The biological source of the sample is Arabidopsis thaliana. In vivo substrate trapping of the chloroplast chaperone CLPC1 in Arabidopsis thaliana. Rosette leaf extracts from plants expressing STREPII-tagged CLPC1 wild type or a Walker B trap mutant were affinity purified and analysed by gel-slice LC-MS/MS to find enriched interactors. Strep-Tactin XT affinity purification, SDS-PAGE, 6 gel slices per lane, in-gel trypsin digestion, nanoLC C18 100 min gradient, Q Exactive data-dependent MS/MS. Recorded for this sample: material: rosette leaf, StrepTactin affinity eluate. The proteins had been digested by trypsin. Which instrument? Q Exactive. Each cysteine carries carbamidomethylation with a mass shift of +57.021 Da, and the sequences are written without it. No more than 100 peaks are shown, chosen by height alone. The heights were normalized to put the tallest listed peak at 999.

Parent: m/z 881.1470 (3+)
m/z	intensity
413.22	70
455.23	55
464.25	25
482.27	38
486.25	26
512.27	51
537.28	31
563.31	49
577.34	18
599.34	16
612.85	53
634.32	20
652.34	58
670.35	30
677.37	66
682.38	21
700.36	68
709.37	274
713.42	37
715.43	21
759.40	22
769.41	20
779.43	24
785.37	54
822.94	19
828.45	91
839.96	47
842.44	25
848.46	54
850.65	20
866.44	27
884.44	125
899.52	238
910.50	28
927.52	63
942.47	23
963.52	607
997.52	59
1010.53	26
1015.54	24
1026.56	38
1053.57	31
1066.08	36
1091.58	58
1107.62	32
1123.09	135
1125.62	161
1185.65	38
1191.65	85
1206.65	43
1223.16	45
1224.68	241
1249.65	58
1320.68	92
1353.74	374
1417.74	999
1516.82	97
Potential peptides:
- VPTVDGTVDLKVPAGTQPSTTLVM(ox)AK (prob. 98%)
Share of listed intensity explained: 83%
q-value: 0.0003
Explained peaks: y4 at 464.25, y9++ at 482.27, b5 at 512.27, y10-H2O++ at 537.28, b11++ at 563.31, y5 at 577.34, int(PSTTLV) at 599.34, b12++ at 612.85, b7-H2O at 652.34, b7 at 670.35, y14-CH4SO++ at 677.37, y14-H2O++ at 700.36, y14++ at 709.37, b8 at 769.41, y7 at 779.43, y16++ at 822.94, b17++ at 839.96, y8-H2O at 848.46, b9 at 884.44, y9-CH4SO at 899.52, y9 at 963.52, b10 at 997.52, y10 at 1091.58, b11-H2O at 1107.62, y22++ at 1123.09, b11 at 1125.62, y12-CH4SO at 1185.65, y24++ at 1223.16, b12 at 1224.68, y12 at 1249.65, y13 at 1320.68, y14-CH4SO at 1353.74, y14 at 1417.74, y15 at 1516.82